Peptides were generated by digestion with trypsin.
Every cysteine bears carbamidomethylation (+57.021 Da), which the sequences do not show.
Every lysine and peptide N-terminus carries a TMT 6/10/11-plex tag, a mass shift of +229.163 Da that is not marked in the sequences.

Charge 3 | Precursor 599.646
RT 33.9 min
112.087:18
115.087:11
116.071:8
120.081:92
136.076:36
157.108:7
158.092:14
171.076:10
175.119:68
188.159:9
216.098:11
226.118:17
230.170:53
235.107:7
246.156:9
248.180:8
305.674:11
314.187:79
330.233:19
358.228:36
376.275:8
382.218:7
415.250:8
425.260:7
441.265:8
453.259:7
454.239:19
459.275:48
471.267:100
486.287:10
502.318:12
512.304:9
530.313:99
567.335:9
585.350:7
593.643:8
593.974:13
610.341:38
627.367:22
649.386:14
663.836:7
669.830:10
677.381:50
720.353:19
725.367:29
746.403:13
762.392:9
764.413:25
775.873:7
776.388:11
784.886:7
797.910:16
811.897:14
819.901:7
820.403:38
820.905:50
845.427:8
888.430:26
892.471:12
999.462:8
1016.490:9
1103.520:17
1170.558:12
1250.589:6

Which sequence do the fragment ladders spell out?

The precursor's neutral mass is 1795.916 Da, given m/z 599.646 and charge 3+.

Starting from water plus a proton (19.018), the y series reads from the C-terminus:
y1 175.119: +156.101 = R
y2 246.156: +71.037 = A
y4 471.267: +225.111 = a gap consistent with P + Q
y5 627.367: +156.100 = R
MH+ - last y ion: 1169.56 = a gap of unknown composition

The b-ion series, read from the N-terminus, with a start of 1.007 (one proton):
b1 358.228: +357.221 = Q with the terminal +229.16
b2 459.275: +101.047 = T
b3 530.313: +71.038 = A
b4 677.381: +147.068 = F
b5 764.413: +87.032 = S
b6 892.471: +128.058 = Q
b8 1170.558: +278.087 = a gap consistent with D + Y, or M + M(+15.99)

So far the sequence reads QTAFSQ<gap 278.087>R<gap 225.111>AR, with masses in place of the unread parts.

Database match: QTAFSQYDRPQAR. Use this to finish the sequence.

YD accounts for the 278.087 gap (calc. 278.090).
PQ accounts for the 225.111 gap (calc. 225.111).
Total: 1795.917 Da calculated, 1795.916 Da from the precursor.

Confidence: 0.99
Interpreted peaks:
| m/z | ion |
|---|---|
| 112.087 | imm(R-NH3) |
| 120.081 | imm(F) |
| 136.076 | imm(Y) |
| 157.108 | y1-H2O |
| 158.092 | y1-NH3 |
| 175.119 | y1 |
| 216.098 | internal-SQ |
| 226.118 | internal-PQ |
| 230.170 | intact tag |
| 235.107 | internal-FS |
| 246.156 | y2 |
| 305.674 | y5-NH3²⁺ |
| 314.187 | y5²⁺ |
| 330.233 | a1 |
| 358.228 | b1 |
| 382.218 | internal-RPQ |
| 441.265 | b2-H2O |
| 453.259 | y4-H2O |
| 454.239 | y4-NH3 |
| 459.275 | b2 |
| 471.267 | y4 |
| 502.318 | a3 |
| 512.304 | b3-H2O |
| 530.313 | b3 |
| 593.643 | precursor-H2O³⁺ |
| 593.974 | precursor-NH3³⁺ |
| 610.341 | y5-NH3 |
| 627.367 | y5 |
| 649.386 | a4 |
| 663.836 | b9²⁺ |
| 669.830 | y11²⁺ |
| 677.381 | b4 |
| 720.353 | y12²⁺ |
| 725.367 | y6-NH3 |
| 746.403 | b5-H2O |
| 764.413 | b5 |
| 776.388 | b11²⁺ |
| 888.430 | y7-NH3 |
| 892.471 | b6 |
| 1016.490 | y8-NH3 |
| 1103.520 | y9-NH3 |
| 1170.558 | b8 |
| 1250.589 | y10-NH3 |